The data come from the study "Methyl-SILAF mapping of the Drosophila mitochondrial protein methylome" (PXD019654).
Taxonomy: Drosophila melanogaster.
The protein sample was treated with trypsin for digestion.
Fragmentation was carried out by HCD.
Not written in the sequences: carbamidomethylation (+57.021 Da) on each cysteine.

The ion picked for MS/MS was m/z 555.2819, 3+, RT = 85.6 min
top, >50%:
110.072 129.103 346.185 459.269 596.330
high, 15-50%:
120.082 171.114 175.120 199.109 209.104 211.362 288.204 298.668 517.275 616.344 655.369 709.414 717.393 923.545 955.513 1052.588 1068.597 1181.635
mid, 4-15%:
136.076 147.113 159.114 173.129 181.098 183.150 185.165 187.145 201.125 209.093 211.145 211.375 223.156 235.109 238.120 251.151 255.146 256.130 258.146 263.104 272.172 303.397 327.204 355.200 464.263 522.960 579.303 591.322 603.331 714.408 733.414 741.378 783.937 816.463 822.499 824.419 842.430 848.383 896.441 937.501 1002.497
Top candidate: FDADKDGVVTVNDIR, firm
Modified residues: none
Chemical formula: C71H114N20O26
Error: +1.5 ppm
Intensity explained: 17%
Cleavages seen: 7 of 14
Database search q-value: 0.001
From protein: Mitochondrial proton/calcium exchanger protein (Letm1, P91927)
Location: 782-796
Residues whose order the peaks leave open: F1-D2, A3-V8, N12-D13
Annotated peaks:
175.120 → y1 +R
288.204 → y2 +I
517.275 → y4 +ND
616.344 → y5 +V
717.393 → y6 +T
816.463 → y7 +V
263.104 → b2 +FD
848.383 → b8
235.109 → a2
120.082 → imm. F